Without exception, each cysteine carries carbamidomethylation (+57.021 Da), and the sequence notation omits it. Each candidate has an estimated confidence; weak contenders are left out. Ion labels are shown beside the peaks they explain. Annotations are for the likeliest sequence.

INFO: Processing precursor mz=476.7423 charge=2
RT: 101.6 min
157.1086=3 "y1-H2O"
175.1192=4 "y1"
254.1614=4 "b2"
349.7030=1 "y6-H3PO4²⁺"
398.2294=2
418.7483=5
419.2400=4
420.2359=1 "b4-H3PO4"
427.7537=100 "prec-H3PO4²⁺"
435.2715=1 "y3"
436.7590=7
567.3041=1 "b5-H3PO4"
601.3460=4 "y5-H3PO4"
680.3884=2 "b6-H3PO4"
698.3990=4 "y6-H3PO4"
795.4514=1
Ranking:
  RPPS(ph)FLR, probability 99%
Molecular formula: C40H66N13O12P
Monoisotopic mass: 951.4692 Da
Precursor error: +0.9 ppm
Matched intensity: 86%
Bonds covered: 3 of 6
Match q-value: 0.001
Protein: Alpha-crystallin B chain (CRYAB, P02511)
Cleavage: one end was not made by the enzyme
Order not shown by the fragments: R1-P2, P3-S4, F5-L6

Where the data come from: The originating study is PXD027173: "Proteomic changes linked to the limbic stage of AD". Sample species: Homo sapiens. Experimental condition: material: brain tissue, entorhinal cortex; clinical group: Alzheimer's disease (Braak stage III-IV); extract: Fe(III)-IMAC phosphopeptide enrichment. The protein sample was treated with trypsin for digestion. Fragment spectra were generated by HCD and measured on Q Exactive HF.